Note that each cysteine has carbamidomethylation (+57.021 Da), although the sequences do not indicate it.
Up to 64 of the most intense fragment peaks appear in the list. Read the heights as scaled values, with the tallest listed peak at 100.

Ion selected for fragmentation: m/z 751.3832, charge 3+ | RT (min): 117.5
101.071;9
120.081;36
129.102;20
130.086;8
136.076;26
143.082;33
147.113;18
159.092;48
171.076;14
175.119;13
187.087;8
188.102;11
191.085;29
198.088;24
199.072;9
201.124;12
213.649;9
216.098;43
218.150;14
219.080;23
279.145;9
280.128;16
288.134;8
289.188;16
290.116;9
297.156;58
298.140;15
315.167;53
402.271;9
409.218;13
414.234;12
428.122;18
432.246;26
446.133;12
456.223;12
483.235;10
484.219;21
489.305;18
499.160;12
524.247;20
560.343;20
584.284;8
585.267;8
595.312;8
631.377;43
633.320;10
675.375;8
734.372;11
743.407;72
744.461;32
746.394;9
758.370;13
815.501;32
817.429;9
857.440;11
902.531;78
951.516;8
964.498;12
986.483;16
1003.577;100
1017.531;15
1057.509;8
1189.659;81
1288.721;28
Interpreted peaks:
ion	m/z
y(1) +K	147.11
y(4) +PTS	432.25
y(6) +SN	633.32
y(7) +L	746.39
y(8) +A	817.43
y(8)^2+	409.22
y(9) +F	964.50
y(18)^2+	1017.53
b(2) +SM	219.08
b(3) +A	290.12
y(1)-H2O	129.10
y(1)-NH3	130.09
y(3)-H2O^2+	159.09
y(4)-H2O	414.23
a(2)	191.09
immonium F	120.08
Candidate: SMAEFNERPIIFALSNPTSK, 0.90
Chemical formula: C100H158N26O31S; Bond coverage: 8 of 19; Observed mass: 2251.128 Da; Residues the ladder does not order: S1-M2, E4-I11, S15-N16, P17-S19

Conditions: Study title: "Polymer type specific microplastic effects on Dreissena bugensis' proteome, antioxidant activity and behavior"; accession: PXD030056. Species sampled: Dreissena rostriformis bugensis. The protease here was trypsin. The measurements were made on Q Exactive HF-X.